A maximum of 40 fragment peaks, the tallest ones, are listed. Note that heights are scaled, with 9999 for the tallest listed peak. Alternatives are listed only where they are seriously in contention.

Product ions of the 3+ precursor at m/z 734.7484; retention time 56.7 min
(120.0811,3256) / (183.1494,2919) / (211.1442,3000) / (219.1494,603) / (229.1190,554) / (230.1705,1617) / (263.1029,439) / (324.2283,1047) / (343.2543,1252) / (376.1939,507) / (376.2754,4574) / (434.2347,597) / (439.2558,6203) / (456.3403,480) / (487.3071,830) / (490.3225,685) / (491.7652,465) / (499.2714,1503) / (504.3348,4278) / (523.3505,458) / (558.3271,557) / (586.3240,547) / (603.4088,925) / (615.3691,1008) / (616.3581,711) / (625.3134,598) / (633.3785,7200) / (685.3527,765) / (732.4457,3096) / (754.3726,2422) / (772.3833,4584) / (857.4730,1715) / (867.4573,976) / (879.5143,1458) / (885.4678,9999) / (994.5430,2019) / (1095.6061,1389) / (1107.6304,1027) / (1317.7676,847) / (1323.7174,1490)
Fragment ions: [(376.2754, "y1 +K[TMT6plex]"), (504.3348, "y2 +Q"), (633.3785, "y3 +E"), (732.4457, "y4 +V"), (879.5143, "y5 +F"), (994.5430, "y6 +D"), (1107.6304, "y7 +L"), (1317.7676, "y9 +PI"), (499.2714, "b3 +[TMT6plex]-GPD"), (685.3527, "b4 +W"), (772.3833, "b5 +S"), (885.4678, "b6 +I"), (1095.6061, "b8 +PI"), (1323.7174, "b10 +LD"), (487.3071, "y2-NH3"), (615.3691, "y3-H2O"), (754.3726, "b5-H2O"), (867.4573, "b6-H2O"), (857.4730, "a6"), (183.1494, "internal-IP-CO"), (211.1442, "internal-IP"), (229.1190, "internal-LD"), (263.1029, "internal-DF"), (324.2283, "internal-IPI"), (439.2558, "internal-PILD"), (586.3240, "internal-PILDF"), (120.0811, "imm F"), (230.1705, "tag ion")]
Peptide call: [TMT6plex]-GPDWSIPILDFVEQK[TMT6plex]
ID confidence: near certain, 99%
Modifications: a TMT 6/10/11-plex tag on the N-terminus and a TMT 6/10/11-plex tag on K15; Elemental formula: C98[13C]8H162N20[15N]2O28; Calculated monoisotopic mass: 2201.2138 Da; Error: +4.3 ppm; Intensity explained: 90%; Bonds covered: 11 of 14; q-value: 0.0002; Precursor neutral mass: 2201.223 Da; Order taken from the database: G1-D3, P7-I8

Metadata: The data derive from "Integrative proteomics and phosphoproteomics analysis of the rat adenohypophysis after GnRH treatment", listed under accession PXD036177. Species sampled: Rattus norvegicus. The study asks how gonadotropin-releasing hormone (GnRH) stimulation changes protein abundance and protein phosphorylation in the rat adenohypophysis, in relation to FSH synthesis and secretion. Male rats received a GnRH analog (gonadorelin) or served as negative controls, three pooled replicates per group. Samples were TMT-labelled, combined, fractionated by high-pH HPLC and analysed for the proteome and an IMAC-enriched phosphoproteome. Recorded for this sample: material: adenohypophysis; multiplexed conditions: negative control and GnRH (gonadorelin) treated. Digestion was done with trypsin. Spectra from Q Exactive HF, fragmentation method HCD.